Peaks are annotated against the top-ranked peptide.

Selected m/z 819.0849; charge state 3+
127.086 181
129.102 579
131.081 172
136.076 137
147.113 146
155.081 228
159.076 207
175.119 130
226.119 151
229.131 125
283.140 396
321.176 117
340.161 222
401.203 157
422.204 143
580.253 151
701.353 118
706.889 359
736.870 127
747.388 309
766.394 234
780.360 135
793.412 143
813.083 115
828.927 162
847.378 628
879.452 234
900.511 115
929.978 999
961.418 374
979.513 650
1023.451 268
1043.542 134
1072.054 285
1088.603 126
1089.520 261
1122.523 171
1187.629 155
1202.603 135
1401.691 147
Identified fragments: 147.113 is y1 +K | 321.176 is y3 +SS | 847.378 is y8 | 961.418 is y9 +N | 1089.520 is y10 +K | 1202.603 is y11 +I | 1401.691 is y14 +GAA | 701.353 is y14^2 | 736.870 is y15^2 +A | 793.412 is y16^2 +L | 828.927 is y17^2 +A | 879.452 is y18^2 +T | 929.978 is y19^2 +T | 979.513 is y20^2 +V | 1043.542 is y21^2 +Q | 1072.054 is y22^2 +G | 747.388 is y23^3 +P | 766.394 is y24^3 +G | 159.076 is b2 +SA | 129.102 is y1-H2O | 131.081 is a2 | 813.083 is parent-H2O^3 | 127.086 is int GP-CO | 155.081 is int GP | 226.119 is int AGP | 283.140 is int PGQ | 340.161 is int GPGQ
Top hit: SAGPGQVTTALAGAAIKNPGENESSK
Certainty: firm, 99%
Mods: none
Matched intensity: 77%
Species: Homo sapiens

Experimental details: The sample was obtained from Homo sapiens. Conditions of this sample: material: ejaculated spermatozoa. The protease used was trypsin. The technique used to fragment the peptides was HCD.